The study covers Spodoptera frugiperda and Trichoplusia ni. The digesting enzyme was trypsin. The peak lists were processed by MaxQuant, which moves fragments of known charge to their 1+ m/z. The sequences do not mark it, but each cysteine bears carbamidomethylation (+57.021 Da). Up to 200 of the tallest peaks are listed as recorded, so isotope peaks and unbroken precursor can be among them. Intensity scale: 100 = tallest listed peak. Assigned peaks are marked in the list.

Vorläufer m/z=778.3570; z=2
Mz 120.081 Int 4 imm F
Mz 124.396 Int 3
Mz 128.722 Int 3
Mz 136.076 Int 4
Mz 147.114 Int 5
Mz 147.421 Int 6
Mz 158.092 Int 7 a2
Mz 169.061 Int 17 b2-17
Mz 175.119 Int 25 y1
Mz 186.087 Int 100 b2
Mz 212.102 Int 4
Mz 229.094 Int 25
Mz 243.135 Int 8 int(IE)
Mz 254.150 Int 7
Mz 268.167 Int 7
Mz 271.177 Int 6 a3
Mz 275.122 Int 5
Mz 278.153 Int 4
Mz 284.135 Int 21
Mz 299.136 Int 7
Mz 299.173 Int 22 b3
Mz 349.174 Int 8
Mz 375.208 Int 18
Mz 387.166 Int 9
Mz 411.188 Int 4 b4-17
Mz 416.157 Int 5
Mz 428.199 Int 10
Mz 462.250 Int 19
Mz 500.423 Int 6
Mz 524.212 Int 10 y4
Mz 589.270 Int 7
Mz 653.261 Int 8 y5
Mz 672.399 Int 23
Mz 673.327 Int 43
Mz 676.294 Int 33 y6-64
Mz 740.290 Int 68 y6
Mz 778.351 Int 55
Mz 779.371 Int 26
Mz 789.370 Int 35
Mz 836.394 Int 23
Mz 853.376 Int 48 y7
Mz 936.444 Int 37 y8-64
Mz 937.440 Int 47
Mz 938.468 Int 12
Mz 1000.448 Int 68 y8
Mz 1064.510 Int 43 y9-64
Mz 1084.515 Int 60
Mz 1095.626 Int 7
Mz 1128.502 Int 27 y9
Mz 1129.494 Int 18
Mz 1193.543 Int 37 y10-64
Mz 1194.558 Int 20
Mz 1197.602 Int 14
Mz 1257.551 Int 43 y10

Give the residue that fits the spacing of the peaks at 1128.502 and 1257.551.
Delta = 129.049; match: glutamate (E) (residue mass 129.043).

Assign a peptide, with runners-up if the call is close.
ANIEQFLSESM(+15.99)DR, almost certain

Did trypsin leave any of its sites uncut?
No.

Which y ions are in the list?
y1, y4, y5, y6, y7, y8, y9 and y10.